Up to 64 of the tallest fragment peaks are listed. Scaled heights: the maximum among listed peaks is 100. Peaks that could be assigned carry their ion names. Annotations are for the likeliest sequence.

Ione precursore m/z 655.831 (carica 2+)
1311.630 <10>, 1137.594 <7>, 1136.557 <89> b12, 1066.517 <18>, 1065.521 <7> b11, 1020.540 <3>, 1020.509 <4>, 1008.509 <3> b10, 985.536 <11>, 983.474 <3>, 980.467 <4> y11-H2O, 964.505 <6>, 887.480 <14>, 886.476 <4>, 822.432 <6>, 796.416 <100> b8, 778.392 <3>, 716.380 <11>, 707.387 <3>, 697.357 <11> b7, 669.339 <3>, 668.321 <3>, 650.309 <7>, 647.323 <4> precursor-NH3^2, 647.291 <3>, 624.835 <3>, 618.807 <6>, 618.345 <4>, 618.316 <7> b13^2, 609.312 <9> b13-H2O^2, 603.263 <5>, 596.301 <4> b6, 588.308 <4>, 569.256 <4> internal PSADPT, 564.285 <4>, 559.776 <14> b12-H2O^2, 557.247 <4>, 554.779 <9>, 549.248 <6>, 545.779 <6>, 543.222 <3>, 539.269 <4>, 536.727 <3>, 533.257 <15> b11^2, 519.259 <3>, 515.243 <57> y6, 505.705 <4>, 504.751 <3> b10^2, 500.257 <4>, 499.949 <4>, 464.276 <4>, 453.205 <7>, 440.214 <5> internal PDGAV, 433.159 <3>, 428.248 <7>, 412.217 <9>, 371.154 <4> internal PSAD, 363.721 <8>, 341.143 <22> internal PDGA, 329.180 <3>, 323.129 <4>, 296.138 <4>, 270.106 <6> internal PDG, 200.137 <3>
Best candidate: KPSADPTVPDGAVG (firm, 99%)
Modifications: none
Elemental formula: C56H91N15O21
Theoretical neutral mass: 1309.6514 Da
Bonds covered: 7 of 13
Species: Caulobacter vibrioides
Precursor neutral mass: 1309.647 Da
Termini: one end was not made by the enzyme
Order not shown by the fragments: K1-P6, P9-D10

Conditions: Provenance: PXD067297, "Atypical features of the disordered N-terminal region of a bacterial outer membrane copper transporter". The analysed material came from Caulobacter vibrioides NA1000. Conditions of this sample: strain: NA1000; medium: PYE. The protein sample was treated with trypsin for digestion. Analysis was carried out on timsTOF Pro.